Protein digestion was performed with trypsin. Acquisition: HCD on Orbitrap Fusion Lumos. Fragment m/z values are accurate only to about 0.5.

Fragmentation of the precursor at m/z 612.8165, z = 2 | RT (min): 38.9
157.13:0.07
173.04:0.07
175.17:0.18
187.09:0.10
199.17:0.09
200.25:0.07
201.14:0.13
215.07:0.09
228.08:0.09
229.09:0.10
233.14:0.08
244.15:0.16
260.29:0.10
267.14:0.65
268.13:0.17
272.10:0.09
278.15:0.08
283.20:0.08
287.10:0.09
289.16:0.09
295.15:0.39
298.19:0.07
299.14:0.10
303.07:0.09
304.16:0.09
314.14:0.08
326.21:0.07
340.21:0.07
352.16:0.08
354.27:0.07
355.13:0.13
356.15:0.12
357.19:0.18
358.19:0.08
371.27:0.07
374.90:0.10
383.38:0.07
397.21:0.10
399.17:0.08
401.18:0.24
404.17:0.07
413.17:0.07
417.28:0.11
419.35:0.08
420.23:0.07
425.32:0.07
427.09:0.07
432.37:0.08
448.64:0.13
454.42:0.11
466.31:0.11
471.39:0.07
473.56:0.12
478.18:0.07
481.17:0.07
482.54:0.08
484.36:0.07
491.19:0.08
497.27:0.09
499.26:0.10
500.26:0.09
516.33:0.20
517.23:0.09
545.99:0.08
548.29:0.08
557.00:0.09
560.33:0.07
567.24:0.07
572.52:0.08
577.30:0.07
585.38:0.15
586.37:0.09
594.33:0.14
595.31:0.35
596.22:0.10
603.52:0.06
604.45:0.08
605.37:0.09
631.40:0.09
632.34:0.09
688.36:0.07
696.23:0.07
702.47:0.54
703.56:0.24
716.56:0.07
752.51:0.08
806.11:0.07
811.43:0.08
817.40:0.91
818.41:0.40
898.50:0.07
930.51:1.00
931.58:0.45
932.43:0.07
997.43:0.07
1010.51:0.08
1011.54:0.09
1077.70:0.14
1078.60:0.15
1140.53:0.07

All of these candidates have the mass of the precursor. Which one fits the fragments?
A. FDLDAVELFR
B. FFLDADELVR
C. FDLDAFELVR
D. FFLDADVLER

D
b and y ions matched to peaks: 4 for A, 10 for B, 5 for C and 12 for D.

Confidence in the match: near certain, 99%
What each peak is: y1-H2O = 157.13, y1 = 175.17, a2 = 267.14, b2-NH3 = 278.15, b2 = 295.15, y2 = 304.16, y3 = 417.28, y4 = 516.33, y4 M+1 = 517.23, b5 = 594.33, y5 = 631.40, y6 = 702.47, y6 M+1 = 703.56, y7 = 817.40, y7 M+1 = 818.41, y8 = 930.51, y8 M+1 = 931.58, y9 = 1077.70